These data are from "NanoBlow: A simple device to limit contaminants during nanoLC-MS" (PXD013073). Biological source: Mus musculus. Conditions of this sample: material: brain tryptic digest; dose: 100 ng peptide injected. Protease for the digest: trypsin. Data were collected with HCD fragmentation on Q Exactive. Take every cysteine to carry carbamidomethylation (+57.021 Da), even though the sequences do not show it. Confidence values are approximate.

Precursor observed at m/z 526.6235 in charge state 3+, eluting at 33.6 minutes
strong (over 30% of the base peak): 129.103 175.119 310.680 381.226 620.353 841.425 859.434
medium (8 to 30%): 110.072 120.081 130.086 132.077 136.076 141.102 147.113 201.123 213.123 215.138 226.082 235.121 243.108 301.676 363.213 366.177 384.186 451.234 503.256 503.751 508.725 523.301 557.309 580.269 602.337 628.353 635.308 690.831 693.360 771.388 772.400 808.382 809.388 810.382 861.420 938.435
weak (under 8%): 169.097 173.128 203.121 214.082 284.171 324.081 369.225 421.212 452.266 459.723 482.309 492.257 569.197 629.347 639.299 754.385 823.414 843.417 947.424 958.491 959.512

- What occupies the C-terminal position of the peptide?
  Residue: lysine (K).

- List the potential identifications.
  - KPMSLASGSVPAAPHK	near certain, 99%

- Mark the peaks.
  {"110.07": "imm H", "129.10": "y(1)-H2O+", "130.09": "y(1)-NH3+", "141.10": "internal-PA-CO", "147.11": "y(1)+", "169.10": "internal-PA", "173.13": "internal-SL-CO", "201.12": "internal-SL", "235.12": "internal-PH", "284.17": "y(2)+", "310.68": "y(6)++", "363.21": "y(3)-H2O+", "381.23": "y(3)+", "421.21": "b(9)-H2O++", "452.27": "y(4)+", "523.30": "y(5)+", "557.31": "b(5)+", "602.34": "y(13)-H2O++", "620.35": "y(6)+", "628.35": "b(6)+", "754.39": "b(8)-H2O+", "772.40": "b(8)+", "841.43": "b(9)-H2O+", "859.43": "b(9)+", "958.49": "b(10)+"}

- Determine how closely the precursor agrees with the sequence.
  The theoretical m/z is 526.6205, which gives an error of +5.8 ppm.

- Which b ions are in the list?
  b5, b6, b8, b9 and b10.